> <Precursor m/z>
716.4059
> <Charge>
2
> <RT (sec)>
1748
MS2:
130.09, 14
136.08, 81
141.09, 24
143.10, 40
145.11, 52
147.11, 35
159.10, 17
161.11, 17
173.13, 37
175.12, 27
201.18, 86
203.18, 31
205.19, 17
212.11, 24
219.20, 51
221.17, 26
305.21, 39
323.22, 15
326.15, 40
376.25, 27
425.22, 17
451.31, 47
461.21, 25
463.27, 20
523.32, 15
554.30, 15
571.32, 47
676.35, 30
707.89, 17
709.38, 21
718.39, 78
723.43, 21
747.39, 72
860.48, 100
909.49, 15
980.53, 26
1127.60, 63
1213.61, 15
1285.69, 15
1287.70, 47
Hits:
1) [+304.2054]-FAADANSK[+304.2054] [90%]
Chemical formula: C49[13C]14H102N16[15N]2O19
Calculated monoisotopic mass: 1430.7979 Da
Precursor mass error: -0.5 ppm
Cleavages seen: 4 of 7
Order not fixed by the main ion series: A3-D4, A5-S7
Fragment matches:
305.21 → intact tag
451.31 → y1
523.32 → b2
707.89 → parent-NH3²⁺
709.38 → b4
723.43 → y4
909.49 → y6
980.53 → y7

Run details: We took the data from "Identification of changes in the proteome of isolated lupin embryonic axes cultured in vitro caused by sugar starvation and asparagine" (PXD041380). Species listed for the study: Lupinus albus and Lupinus mutabilis. Recorded for this sample: material: embryonic axes; time: 96 h in vitro culture; medium: Heller medium. Enzyme used for proteolysis: trypsin. The instrument in this experiment was Q Exactive.